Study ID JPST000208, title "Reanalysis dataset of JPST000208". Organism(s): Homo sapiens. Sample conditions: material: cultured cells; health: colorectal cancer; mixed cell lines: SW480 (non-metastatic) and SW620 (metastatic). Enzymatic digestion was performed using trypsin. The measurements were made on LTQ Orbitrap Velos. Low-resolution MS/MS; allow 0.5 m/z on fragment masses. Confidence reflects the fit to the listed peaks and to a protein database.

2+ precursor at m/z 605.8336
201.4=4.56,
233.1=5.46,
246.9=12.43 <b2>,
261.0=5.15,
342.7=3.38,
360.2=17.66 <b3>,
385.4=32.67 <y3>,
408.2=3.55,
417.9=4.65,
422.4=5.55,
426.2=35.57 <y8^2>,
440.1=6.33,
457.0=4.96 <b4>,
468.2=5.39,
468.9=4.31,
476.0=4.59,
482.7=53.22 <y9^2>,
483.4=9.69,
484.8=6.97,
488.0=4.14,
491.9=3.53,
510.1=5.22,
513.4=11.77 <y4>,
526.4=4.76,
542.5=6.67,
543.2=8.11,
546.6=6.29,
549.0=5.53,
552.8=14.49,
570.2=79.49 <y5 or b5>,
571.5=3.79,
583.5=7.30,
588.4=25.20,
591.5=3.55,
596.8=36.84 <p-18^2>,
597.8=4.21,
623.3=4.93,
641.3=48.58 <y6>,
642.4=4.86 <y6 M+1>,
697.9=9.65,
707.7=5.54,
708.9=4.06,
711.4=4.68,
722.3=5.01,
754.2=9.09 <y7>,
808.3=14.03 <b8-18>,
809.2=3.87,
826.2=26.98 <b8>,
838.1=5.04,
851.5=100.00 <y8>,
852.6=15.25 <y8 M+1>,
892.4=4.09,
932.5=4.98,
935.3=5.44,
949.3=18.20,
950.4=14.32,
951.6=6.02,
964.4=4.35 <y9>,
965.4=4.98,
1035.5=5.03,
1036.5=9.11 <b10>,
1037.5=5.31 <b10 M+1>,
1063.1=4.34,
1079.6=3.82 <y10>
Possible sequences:
1. MDLPLAGQPLR - 0.99
Mods: none
Explained intensity: 65%
Backbone bonds with an ion: 8 of 10
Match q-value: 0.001
Source protein: Capping protein, Arp2/3 and myosin-I linker protein 2 (CARMIL2, Q6F5E8)
Observed mass: 1209.653 Da